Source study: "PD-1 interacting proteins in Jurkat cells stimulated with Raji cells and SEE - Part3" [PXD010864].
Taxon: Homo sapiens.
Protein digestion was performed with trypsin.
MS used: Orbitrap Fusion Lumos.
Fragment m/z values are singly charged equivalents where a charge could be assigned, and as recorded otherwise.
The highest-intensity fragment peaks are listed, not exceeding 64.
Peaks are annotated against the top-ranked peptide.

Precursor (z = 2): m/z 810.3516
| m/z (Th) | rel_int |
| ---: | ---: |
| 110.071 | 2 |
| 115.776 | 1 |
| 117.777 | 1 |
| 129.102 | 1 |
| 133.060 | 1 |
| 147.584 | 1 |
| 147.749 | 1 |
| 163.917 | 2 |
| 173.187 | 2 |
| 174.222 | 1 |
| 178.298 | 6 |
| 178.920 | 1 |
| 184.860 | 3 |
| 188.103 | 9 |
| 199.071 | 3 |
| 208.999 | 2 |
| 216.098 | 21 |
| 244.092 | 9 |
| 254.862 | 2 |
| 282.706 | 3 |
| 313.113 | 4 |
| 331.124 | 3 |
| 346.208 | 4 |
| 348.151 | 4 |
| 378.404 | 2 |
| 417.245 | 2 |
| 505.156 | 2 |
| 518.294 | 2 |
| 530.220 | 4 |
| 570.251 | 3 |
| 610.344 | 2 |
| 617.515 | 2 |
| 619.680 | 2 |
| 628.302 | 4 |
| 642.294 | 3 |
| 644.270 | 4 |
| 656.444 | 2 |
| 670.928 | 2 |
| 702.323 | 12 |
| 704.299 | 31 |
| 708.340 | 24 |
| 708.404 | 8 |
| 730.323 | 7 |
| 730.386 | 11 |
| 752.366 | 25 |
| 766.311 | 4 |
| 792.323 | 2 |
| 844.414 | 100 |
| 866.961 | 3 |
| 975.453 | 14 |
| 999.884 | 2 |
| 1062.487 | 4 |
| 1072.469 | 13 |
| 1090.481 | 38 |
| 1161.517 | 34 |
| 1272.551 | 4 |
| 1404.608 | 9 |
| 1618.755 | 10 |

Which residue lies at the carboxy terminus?
Lysine (K)

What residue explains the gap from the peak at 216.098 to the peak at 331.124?
The spacing comes out at 115.026. That corresponds to aspartate (D), residue mass 115.027.

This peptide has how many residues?
15 residues.

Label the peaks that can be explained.
129.102 = y1-H2O, 188.103 = a2, 199.071 = b2-NH3, 216.098 = b2, 244.092 = internal DQ, 313.113 = b3-H2O, 331.124 = b3, 346.208 = y3, 417.245 = y4, 518.294 = y5, 530.220 = b5, 570.251 = internal PDNTAA, 844.414 = y8, 975.453 = y9, 1072.469 = y10-H2O, 1090.481 = y10, 1161.517 = y11, 1272.551 = y12-NH3, 1404.608 = y13

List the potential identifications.
NTDQAS[Formyl]MPDNTAAQK
Match confidence: probable, 90%
Could also be: none

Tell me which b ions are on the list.
b2, b3 and b5.